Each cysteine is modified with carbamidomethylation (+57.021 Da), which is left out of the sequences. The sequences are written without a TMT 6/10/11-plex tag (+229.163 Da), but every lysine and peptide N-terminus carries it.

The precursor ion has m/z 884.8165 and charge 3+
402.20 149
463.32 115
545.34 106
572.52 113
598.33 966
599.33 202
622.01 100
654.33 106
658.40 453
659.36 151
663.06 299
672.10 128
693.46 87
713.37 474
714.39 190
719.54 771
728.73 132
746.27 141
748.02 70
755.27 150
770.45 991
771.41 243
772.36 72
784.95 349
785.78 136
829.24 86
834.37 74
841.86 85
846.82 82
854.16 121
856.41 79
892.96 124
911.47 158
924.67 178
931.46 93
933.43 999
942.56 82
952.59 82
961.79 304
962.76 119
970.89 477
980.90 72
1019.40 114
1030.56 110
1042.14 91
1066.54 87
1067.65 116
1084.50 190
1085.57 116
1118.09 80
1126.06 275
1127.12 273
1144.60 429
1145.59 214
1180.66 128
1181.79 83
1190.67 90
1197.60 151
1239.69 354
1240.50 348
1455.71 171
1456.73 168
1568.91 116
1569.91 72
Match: SLDLPTSSNPTLLNTVGDPVQVR 99%
Formula: C112[13C]4H195N30[15N]O39 | Theoretical neutral mass: 2651.4333 Da | Intensity explained: 68% | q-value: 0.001 | Observed mass: 2651.428 Da
Assigned peaks: 402.20 = y3, 545.34 = b3, 598.33 = y5, 658.40 = b4, 659.36 = b4 isotope, 663.06 = b11-H2O++, 672.10 = b11++, 713.37 = y6, 714.39 = y6 isotope, 719.54 = b12-H2O++, 728.73 = b12++, 755.27 = y14++ or b5, 770.45 = y7, 771.41 = y7 isotope, 784.95 = b13++, 841.86 = b14++, 856.41 = b6, 892.96 = b15++, 952.59 = y9-H2O, 961.79 = b17-H2O++, 970.89 = b17++, 1030.56 = b8, 1066.54 = y10-H2O, 1084.50 = y10, 1085.57 = y10 isotope, 1126.06 = b20++, 1144.60 = b9, 1145.59 = b9 isotope, 1180.66 = y11-NH3, 1181.79 = y11-NH3 isotope, 1197.60 = y11, 1239.69 = b22++, 1455.71 = b12, 1456.73 = b12 isotope, 1568.91 = b13, 1569.91 = b13 isotope

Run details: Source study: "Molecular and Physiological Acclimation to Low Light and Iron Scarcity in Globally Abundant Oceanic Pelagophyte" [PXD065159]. The material is from Pelagomonas calceolata. The sample: strain: CCMP1756; material: cells; medium: Aquil synthetic seawater; mixed conditions: iron replete, deplete and resupply at high and low light, day and night, plus pooled reference; fraction: 10. The proteins had been digested by trypsin. Precursors were fragmented using CID; instrument: LTQ Orbitrap Velos. Expect fragment mass errors of up to 0.5 m/z.